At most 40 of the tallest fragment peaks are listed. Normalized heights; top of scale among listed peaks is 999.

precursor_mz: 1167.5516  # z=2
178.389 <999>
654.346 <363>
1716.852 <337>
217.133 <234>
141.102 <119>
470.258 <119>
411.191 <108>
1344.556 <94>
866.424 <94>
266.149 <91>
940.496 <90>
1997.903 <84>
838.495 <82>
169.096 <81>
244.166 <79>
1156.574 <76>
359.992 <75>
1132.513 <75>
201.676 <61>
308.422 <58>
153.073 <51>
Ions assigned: 141.102 is a2 | 169.096 is b2 | 244.166 is y2 | 266.149 is b3 | 470.258 is y4 | 654.346 is y6 | 866.424 is y8 | 1997.903 is y20
Rank 1: APPAPGDFSGEGSQGLPDPSPEPK
Confidence: probable
Calculated mass: 2333.0812 Da | Explained intensity: 31% | Cleavages seen: 7 of 23 | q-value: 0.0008 | Protein match: Thymidine phosphorylase (TYMP, P19971) | Residues: 11-34 | Species: Homo sapiens | Observed mass: 2333.089 Da | Cleavage: one end was not made by the enzyme

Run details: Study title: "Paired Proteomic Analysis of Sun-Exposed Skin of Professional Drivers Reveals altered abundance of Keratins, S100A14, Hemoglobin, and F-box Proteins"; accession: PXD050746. The sample is from Homo sapiens. The sample: material: facial skin (microdermabrasion sample). The protease here was trypsin. Setup: Orbitrap Fusion Lumos, HCD.